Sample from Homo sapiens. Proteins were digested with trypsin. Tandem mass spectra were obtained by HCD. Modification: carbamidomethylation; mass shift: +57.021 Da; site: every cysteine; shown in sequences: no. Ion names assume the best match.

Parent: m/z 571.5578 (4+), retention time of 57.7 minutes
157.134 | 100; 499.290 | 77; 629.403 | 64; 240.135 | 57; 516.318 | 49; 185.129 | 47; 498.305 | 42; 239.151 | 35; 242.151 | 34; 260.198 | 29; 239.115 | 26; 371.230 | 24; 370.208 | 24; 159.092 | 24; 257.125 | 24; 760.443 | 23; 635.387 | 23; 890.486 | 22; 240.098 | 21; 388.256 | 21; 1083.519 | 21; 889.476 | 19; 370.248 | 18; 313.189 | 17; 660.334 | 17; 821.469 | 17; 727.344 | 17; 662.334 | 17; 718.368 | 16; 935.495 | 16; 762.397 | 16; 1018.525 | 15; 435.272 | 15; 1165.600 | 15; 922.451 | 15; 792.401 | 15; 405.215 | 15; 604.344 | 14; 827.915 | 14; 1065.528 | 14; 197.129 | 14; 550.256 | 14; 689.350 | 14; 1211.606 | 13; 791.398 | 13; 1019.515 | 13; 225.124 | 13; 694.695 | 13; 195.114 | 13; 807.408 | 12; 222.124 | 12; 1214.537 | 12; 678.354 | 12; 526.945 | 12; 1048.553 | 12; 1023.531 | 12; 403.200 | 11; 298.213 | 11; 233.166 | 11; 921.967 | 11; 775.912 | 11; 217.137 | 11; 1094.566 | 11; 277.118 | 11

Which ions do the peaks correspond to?
260.198 (y2 +IK), 388.256 (y3 +Q), 516.318 (y4 +Q), 629.403 (y5 +I), 760.443 (y6 +M), 889.476 (y7 +E), 1018.525 (y8 +E), 1165.600 (y9 +F), 775.912 (y12++ +KEK), 921.967 (y14++ +YE), 185.129 (b2 +AL), 313.189 (b3 +Q), 604.344 (b5 +KY), 762.397 (b12++), 827.915 (b13++ +M), 370.248 (y3-H2O), 371.230 (y3-NH3), 498.305 (y4-H2O), 499.290 (y4-NH3), 689.350 (b11-NH3++), 157.134 (a2), 242.151 (internal-LQ), 257.125 (internal-QQ), 277.118 (internal-FE), 370.208 (internal-IQQ), 405.215 (internal-EKF), 550.256 (internal-YEKE)

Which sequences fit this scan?
* ALQKYEKEKFEEMIQQIK [0.99]

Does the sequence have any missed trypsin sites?
Yes; the enzyme missed 3, after K4, K7 and K9.